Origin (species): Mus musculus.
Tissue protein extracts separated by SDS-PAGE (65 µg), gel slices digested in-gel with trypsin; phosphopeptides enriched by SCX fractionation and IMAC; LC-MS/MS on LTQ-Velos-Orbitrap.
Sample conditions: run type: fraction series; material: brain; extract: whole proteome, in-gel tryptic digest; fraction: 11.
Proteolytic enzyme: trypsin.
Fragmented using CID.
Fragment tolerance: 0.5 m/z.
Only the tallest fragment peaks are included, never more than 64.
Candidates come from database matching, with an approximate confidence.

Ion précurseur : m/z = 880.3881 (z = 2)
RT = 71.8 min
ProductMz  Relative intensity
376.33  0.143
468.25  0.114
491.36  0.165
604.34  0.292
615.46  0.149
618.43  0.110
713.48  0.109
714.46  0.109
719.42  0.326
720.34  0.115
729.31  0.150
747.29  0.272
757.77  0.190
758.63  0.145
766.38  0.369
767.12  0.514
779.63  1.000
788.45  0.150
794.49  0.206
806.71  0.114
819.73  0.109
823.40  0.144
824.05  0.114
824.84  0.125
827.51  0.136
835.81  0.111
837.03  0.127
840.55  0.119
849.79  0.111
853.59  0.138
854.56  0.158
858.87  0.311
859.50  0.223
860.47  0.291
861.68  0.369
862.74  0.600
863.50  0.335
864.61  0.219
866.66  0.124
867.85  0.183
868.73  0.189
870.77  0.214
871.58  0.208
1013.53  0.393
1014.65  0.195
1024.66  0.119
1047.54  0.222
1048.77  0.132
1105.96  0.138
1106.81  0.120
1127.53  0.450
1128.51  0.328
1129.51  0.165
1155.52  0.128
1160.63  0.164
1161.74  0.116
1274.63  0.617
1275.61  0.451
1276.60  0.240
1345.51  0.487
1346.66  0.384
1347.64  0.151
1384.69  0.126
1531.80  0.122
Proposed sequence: LNWAFNMYDLDGDGK selected as M+1, probability 50%; else LN(deam)WAFNMYDLDGDGK, probability 20%; else LNWAFN(deam)MYDLDGDGK, probability 15%
Protein match: Visinin-like protein 1 (Vsnl1, P62761) | Residues: 101-115
Peak identities under the best match:
  376.33 y4
  468.25 b4-NH3
  491.36 y5
  604.34 y6
  615.46 b5-NH3
  719.42 y7
  720.34 y7 13C
  729.31 b6-NH3
  766.38 y13++
  823.40 y14++
  859.50 b7-H2O
  860.47 b7-NH3
  1013.53 y9
  1014.65 y9 13C
  1127.53 y10
  1128.51 y10 13C
  1155.52 b9
  1274.63 y11
  1275.61 y11 13C
  1345.51 y12
  1346.66 y12 13C
  1531.80 y13